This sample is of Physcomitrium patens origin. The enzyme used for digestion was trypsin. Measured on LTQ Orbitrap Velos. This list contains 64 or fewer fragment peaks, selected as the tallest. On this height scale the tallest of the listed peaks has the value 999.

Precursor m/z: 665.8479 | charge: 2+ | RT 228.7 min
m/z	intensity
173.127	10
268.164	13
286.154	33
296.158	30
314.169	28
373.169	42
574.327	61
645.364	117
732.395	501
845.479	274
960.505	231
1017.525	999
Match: (ac)-ASIGDISAAQLSR (confidence 90%)
Mods: acetylation on the N-terminus | Chemical formula: C55H95N17O21 | Precursor error: -5.7 ppm | Bonds covered: 6 of 12 | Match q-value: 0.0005 | Protein: Cytochrome b5 heme-binding domain-containing protein (LOC112284784, A9SBU3) | Residues: 2-14 | Precursor neutral mass: 1329.681 Da | Residues the ladder does not order: A1-I3, A9-R13
Annotated peaks: 1017.525 y10, 732.395 y7, 845.479 y8, 960.505 y9, 645.364 y6, 574.327 y5, 373.169 int SIGD, 296.158 b3-H2O, 314.169 b3